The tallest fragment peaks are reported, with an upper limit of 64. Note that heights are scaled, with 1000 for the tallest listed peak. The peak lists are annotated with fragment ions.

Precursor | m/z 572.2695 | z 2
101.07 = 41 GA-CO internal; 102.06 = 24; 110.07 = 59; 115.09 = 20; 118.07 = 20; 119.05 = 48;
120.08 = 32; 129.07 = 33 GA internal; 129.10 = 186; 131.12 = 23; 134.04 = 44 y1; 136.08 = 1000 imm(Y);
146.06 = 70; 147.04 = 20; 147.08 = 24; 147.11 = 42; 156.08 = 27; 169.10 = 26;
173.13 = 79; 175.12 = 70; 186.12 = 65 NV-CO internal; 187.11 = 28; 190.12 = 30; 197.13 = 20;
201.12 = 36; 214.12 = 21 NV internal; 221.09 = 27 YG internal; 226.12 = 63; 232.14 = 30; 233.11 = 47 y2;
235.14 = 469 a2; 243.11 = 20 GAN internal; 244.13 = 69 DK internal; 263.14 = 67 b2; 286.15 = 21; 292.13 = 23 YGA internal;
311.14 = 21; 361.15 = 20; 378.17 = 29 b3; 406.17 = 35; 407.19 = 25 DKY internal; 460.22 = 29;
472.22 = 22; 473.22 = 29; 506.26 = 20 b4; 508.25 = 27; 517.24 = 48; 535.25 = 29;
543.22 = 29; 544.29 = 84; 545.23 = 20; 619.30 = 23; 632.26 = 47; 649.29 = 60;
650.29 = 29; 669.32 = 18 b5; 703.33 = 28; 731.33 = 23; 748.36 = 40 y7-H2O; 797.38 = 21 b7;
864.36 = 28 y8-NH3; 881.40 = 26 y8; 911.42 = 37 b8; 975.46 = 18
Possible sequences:
* YVDKYGANVD, moderate

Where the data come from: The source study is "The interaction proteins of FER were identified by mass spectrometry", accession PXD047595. Species of origin: Arabidopsis thaliana. Digest: trypsin. Instrument and fragmentation method: Q Exactive Plus, HCD.